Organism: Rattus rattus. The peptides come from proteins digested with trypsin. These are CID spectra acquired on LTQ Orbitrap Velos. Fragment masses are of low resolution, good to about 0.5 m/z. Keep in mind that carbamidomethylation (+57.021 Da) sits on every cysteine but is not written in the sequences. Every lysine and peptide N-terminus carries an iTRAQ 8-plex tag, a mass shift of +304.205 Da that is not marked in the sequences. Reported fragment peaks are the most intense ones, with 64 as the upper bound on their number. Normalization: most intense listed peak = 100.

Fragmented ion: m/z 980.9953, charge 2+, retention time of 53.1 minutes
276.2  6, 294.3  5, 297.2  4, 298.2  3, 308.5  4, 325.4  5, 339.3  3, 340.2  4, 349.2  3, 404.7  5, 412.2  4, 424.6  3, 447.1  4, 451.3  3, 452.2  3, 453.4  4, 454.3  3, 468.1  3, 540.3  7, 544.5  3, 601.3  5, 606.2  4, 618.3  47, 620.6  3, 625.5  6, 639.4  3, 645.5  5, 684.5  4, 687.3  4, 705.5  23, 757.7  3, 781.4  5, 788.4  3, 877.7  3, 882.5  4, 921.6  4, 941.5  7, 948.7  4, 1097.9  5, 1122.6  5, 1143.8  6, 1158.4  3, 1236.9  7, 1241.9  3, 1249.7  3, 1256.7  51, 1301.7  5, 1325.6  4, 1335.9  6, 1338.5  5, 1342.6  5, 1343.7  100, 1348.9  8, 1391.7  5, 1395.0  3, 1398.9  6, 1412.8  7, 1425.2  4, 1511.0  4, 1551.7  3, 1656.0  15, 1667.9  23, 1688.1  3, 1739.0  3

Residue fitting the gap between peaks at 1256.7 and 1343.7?
The step is 87.0; serine (S) has residue mass 87.0 and matches it.

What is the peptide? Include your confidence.
1) FDPAM(+15.99)FNISPGAVQF | very high

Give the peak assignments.
- y2-H2O, 276.2
- y2, 294.3
- a1, 424.6
- y6-NH3, 601.3
- y6, 618.3
- y7-H2O, 687.3
- y7, 705.5
- b5, 882.5
- b7, 1143.8
- b8, 1256.7
- b9-H2O, 1325.6
- b9, 1343.7
- a10, 1412.8
- b12-NH3, 1551.7
- b13, 1667.9

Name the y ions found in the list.
y2, y6 and y7.

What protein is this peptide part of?
NudC domain containing 3 (Nudcd3, A0A8I6A4I4, Rattus norvegicus), residues 349 to 363; the same sequence is also encoded elsewhere (other genes: 1).